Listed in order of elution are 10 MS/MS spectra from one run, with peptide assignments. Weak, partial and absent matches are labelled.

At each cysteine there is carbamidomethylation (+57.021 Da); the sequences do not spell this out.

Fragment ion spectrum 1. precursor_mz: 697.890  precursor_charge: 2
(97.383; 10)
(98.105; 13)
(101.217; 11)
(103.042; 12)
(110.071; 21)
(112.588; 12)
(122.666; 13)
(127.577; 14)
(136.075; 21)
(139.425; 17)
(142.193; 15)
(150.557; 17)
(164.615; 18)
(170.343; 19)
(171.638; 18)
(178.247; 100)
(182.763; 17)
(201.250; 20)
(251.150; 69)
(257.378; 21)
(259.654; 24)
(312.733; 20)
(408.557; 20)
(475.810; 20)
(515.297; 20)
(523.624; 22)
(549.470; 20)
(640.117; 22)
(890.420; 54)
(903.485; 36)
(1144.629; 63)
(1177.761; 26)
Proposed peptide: HLGIANAQTDKVK, weak
Neutral mass: 1393.765 Da
Peak labels:
y8 903.485
y11 1144.629
b2 251.150
immonium H 110.071

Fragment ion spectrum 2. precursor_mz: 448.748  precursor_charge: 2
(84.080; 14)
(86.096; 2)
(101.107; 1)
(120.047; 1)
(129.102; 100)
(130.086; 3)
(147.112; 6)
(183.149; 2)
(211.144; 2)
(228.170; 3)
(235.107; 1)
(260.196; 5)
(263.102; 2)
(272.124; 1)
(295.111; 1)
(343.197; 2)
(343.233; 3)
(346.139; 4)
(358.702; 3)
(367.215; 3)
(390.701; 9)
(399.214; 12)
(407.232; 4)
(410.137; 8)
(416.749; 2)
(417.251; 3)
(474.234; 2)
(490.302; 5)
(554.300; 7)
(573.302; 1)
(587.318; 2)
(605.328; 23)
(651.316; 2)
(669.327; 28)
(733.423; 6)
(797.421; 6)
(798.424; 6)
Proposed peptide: VKDFM(ox)LK, very strong
Modifications: oxidation on M5; Molecular formula: C41H69N9O11S; Cleavages seen: 6 of 6; Neutral mass: 895.481 Da
Peak labels:
y1 147.112
y2 260.196
y3 407.232
y4 554.300
y5 669.327
y6 797.421
y6++ 399.214
b2 228.170
b3 343.197
y1-H2O 129.102
y1-NH3 130.086
y3-CH4SO 343.233
y4-CH4SO 490.302
y5-CH4SO 605.328
y5-H2O 651.316
y6-CH4SO 733.423
y6-CH4SO++ 367.215
y6-NH3++ 390.701
b2-NH3 211.144
b5-CH4SO 573.302
precursor-CH4SO++ 416.749
int DFM(ox) 410.137
immonium K-NH3 84.080
immonium L/I 86.096
immonium K 101.107
y6 isotope 798.424

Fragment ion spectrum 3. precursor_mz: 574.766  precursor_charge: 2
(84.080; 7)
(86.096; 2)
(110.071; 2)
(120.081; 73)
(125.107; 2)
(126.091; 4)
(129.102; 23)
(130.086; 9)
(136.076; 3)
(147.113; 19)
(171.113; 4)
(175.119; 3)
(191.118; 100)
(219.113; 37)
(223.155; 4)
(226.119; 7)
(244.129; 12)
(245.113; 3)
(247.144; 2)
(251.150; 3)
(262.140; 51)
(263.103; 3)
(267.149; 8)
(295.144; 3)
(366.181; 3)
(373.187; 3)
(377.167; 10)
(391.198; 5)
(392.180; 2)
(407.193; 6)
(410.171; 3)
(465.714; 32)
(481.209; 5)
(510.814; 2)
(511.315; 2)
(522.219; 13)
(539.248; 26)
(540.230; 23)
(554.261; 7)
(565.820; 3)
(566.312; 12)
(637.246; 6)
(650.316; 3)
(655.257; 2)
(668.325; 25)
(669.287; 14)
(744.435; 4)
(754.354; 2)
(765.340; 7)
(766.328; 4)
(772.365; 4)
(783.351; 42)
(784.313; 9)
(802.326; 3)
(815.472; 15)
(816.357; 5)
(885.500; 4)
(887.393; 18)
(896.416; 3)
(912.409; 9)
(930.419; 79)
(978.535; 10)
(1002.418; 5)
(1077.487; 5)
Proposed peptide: AFFDKYDDK, very strong
Modifications: none; Molecular formula: C54H73N11O17; Cleavages seen: 8 of 8; Neutral mass: 1147.517 Da
Peak labels:
y1 147.113
y2 262.140
y3 377.167
y4 540.230
y5 668.325
y6 783.351
y6++ 392.180
y7 930.419
y7++ 465.714
y8 1077.487
y8++ 539.248
b2 219.113
b3 366.181
b4 481.209
b6 772.365
b7 887.393
b8 1002.418
y1-H2O 129.102
y1-NH3 130.086
y2-H2O 244.129
y2-NH3 245.113
y4-H2O 522.219
y5-H2O 650.316
y6-H2O 765.340
y6-NH3 766.328
y7-H2O 912.409
b6-H2O 754.354
a2 191.118
int FD 263.103
int FF-CO 267.149
int FF 295.144
int FDK 391.198
int DKY 407.193
int FFD 410.171
int FDKY 554.261
immonium K-NH3 84.080
immonium F 120.081
immonium Y 136.076

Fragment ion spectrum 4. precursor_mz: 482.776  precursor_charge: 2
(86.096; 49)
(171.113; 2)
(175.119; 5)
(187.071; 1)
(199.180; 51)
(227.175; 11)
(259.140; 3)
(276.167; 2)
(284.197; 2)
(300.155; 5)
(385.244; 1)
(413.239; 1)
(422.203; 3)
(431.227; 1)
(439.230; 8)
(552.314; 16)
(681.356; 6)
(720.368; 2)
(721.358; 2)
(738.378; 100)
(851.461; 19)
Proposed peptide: LLGEIYTR, very strong
Modifications: none; Molecular formula: C44H73N11O13; Cleavages seen: 7 of 7; Neutral mass: 963.537 Da
Peak labels:
y1 175.119
y2 276.167
y3 439.230
y4 552.314
y5 681.356
y6 738.378
y7 851.461
b2 227.175
b3 284.197
b4 413.239
y2-NH3 259.140
y3-NH3 422.203
y6-H2O 720.368
y6-NH3 721.358
a2 199.180
a4 385.244
int LG 171.113
int GE 187.071
int LGE 300.155
immonium L/I 86.096

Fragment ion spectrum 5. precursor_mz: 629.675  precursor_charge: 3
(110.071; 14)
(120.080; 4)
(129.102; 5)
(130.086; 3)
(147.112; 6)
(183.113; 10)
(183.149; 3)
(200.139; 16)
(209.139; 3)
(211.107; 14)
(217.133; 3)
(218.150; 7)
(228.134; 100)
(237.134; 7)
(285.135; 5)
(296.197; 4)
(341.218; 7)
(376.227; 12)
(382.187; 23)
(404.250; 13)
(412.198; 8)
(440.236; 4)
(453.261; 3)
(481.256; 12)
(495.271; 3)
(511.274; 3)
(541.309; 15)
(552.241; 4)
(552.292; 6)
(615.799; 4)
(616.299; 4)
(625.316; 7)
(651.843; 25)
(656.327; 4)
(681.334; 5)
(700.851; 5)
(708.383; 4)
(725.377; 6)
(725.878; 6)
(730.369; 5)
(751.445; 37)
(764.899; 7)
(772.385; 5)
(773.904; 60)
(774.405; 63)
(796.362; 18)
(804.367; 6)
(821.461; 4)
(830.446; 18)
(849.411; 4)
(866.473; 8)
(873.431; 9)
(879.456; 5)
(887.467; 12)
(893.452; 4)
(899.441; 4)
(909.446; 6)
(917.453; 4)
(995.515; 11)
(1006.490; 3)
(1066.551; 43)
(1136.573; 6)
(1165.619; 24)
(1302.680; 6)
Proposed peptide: INIPFHVAEDPLHSVAK, very strong
Modifications: none; Molecular formula: C87H135N23O24; Cleavages seen: 14 of 16; Neutral mass: 1886.003 Da
Peak labels:
y1 147.112
y2 218.150
y4 404.250
y5 541.309
y7 751.445
y7++ 376.227
y8 866.473
y9 995.515
y10 1066.551
y11 1165.619
y12 1302.680
y12++ 651.843
y13++ 725.377
y14++ 773.904
y15++ 830.446
y16++ 887.467
b2 228.134
b3 341.218
b7 821.461
b9++ 511.274
b10 1136.573
y1-H2O 129.102
y1-NH3 130.086
y14-H2O++ 764.899
b2-NH3 211.107
a2 200.139
int HV-CO 209.139
int HV 237.134
int FH 285.135
int PFH 382.187
int PFHV 481.256
int IPFH 495.271
int PFHVA 552.292
int PFHVAE 681.334
immonium H 110.071
immonium F 120.080
y13++ isotope 725.878
y14++ isotope 774.405

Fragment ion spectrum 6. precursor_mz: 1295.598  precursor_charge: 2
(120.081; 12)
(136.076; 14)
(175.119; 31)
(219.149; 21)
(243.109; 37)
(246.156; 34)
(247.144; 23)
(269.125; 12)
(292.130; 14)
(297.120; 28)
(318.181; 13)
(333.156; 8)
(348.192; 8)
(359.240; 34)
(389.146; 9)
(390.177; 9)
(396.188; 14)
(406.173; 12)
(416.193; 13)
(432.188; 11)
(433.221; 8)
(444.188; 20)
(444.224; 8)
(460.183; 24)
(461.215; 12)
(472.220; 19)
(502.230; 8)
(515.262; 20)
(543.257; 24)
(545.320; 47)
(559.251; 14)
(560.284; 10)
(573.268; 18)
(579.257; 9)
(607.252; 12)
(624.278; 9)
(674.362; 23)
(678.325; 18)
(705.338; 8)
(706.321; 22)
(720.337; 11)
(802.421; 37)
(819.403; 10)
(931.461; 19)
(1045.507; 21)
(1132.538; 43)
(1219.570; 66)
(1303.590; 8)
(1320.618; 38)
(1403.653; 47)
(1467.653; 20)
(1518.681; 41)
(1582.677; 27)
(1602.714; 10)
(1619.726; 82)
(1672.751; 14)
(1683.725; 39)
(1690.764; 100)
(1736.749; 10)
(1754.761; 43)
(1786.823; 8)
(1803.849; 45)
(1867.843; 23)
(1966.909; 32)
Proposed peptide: VFANGAYLATDM(ox)TSSNEQEWLAR, very strong
Modifications: oxidation on M12; Molecular formula: C112H168N30O39S; Cleavages seen: 19 of 22; Neutral mass: 2589.181 Da
Peak labels:
y1 175.119
y2 246.156
y3 359.240
y4 545.320
y5 674.362
y6 802.421
y7 931.461
y8 1045.507
y9 1132.538
y10 1219.570
y11 1320.618
y12 1467.653
y13 1582.677
y14 1683.725
y15 1754.761
y16 1867.843
b2 247.144
b3 318.181
b6 560.284
y11-NH3 1303.590
y12-CH4SO 1403.653
y13-CH4SO 1518.681
y14-CH4SO 1619.726
y15-CH4SO 1690.764
y15-H2O 1736.749
y16-CH4SO 1803.849
y17-CH4SO 1966.909
b5-NH3 472.220
b6-NH3 543.257
b7-H2O 705.338
b7-NH3 706.321
b8-NH3 819.403
a2 219.149
int ANG 243.109
int GAY 292.130
int FAN 333.156
int AYL 348.192
int FANG 390.177
int NGAY 406.173
int QEW 444.188
immonium F 120.081
immonium Y 136.076

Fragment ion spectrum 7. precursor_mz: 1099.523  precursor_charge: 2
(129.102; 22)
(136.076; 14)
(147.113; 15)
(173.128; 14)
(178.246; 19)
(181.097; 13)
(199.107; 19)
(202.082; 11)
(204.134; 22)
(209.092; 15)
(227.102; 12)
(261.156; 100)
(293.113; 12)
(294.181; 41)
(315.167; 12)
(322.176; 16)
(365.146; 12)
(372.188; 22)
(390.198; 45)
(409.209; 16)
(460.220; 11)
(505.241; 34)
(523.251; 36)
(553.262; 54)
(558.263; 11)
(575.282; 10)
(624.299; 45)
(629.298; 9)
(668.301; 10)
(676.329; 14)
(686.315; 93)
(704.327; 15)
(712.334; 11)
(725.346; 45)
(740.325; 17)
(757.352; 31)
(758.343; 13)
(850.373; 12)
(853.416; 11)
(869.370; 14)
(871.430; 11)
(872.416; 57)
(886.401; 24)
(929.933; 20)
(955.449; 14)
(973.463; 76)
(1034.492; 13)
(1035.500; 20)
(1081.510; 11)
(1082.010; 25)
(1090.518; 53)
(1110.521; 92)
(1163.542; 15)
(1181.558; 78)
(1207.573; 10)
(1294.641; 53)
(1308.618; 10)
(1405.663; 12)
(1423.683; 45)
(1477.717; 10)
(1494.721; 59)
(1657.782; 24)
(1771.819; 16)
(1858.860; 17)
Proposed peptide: EPLSNYAELAHTFTAYEGGK, very strong
Modifications: none; Molecular formula: C99H144N24O33; Cleavages seen: 18 of 19; Neutral mass: 2197.031 Da
Peak labels:
y1 147.113
y2 204.134
y3 261.156
y4 390.198
y5 553.262
y6 624.299
y7 725.346
y8 872.416
y9 973.463
y10 1110.521
y11 1181.558
y12 1294.641
y13 1423.683
y14 1494.721
y15 1657.782
y16 1771.819
y17 1858.860
y17++ 929.933
b2 227.102
b6 704.327
y1-H2O 129.102
y4-H2O 372.188
y9-H2O 955.449
y11-H2O 1163.542
y13-H2O 1405.663
b2-H2O 209.092
b3-H2O 322.176
b4-H2O 409.209
b5-H2O 523.251
b6-H2O 686.315
b7-H2O 757.352
b11-H2O 1207.573
b12-H2O 1308.618
a2 199.107
a6 676.329
precursor-H2O++ 1090.518
int SN 202.082
int YE 293.113
int LSN 315.167
int SNY 365.146
int PLSNY 575.282
immonium Y 136.076

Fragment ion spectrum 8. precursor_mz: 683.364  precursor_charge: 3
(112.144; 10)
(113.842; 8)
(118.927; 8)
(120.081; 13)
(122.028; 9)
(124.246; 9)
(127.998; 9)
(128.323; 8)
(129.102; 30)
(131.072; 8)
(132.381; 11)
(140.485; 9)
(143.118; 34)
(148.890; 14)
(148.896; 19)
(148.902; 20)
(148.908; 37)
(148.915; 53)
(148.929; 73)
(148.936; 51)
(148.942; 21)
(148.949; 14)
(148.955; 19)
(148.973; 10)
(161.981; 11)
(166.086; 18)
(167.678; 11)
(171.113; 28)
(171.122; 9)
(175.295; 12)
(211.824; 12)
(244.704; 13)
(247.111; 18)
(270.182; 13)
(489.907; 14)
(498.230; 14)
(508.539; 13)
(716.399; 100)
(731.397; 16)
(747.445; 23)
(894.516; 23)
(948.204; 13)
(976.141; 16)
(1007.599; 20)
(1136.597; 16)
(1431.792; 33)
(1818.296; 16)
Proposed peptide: GIVM(ox)AEPPTELFIEMVKK, strong
Modifications: oxidation on M4; Molecular formula: C93H154N20O27S2; Cleavages seen: 6 of 17; Neutral mass: 2047.070 Da
Peak labels:
y6 747.445
y7 894.516
y8 1007.599
y12 1431.792
y12++ 716.399
b2 171.113
b3 270.182
y1-H2O 129.102
a2 143.118
immonium F 120.081

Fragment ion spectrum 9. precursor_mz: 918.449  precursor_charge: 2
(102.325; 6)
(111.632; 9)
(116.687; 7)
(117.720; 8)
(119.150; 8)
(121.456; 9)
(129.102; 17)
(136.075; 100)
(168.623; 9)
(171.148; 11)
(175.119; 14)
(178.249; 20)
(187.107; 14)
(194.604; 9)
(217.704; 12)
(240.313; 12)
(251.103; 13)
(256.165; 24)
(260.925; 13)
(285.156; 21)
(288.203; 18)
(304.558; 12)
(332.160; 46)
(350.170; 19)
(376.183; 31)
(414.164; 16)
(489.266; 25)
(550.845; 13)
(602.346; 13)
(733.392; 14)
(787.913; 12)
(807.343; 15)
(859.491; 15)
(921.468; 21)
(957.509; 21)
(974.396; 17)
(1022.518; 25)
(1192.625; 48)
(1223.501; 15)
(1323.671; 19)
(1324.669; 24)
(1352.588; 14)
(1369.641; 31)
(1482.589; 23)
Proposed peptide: VSYYMGLTSTMLLGGDK, very strong
Modifications: none; Molecular formula: C81H130N18O26S2; Cleavages seen: 10 of 16; Neutral mass: 1834.883 Da
Peak labels:
y4 376.183
y5 489.266
y6 602.346
y7 733.392
y9 921.468
y10 1022.518
y12 1192.625
y13 1323.671
b2 187.107
b3 350.170
y1-H2O 129.102
b3-H2O 332.160
int SY 251.103
int SYY 414.164
immonium Y 136.075
y13 isotope 1324.669

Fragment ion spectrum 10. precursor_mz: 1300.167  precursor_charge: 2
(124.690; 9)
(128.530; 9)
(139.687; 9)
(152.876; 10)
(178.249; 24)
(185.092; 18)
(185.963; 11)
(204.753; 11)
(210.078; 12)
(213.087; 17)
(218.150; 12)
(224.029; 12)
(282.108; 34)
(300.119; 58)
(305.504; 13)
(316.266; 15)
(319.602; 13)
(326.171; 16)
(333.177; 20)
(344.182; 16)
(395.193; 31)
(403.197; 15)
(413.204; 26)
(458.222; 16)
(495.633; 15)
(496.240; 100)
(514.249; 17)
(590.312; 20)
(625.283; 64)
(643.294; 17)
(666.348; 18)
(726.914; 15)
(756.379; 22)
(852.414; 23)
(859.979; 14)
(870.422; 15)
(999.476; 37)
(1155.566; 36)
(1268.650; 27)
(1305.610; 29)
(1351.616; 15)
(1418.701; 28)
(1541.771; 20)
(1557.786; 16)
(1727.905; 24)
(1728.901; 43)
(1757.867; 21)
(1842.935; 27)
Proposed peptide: IIDPSAFVSQSSVIGVFGEGFDSIK, strong
Modifications: none; Molecular formula: C119H183N27O38; Cleavages seen: 6 of 24; Neutral mass: 2598.319 Da
Peak labels:
y6 666.348
y8 852.414
y9 999.476
y11 1155.566
y12 1268.650
y15 1541.771
y17-NH3++ 870.422

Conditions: Species: Prevotella intermedia ATCC 25611 = DSM 20706. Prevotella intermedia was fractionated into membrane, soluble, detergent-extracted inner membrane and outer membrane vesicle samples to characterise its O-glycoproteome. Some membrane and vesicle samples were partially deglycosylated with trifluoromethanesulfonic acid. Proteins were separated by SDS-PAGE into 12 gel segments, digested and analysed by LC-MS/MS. The sample: strain: ATCC 25611. Enzyme used for proteolysis: trypsin. The measurements were made on Orbitrap Fusion Lumos.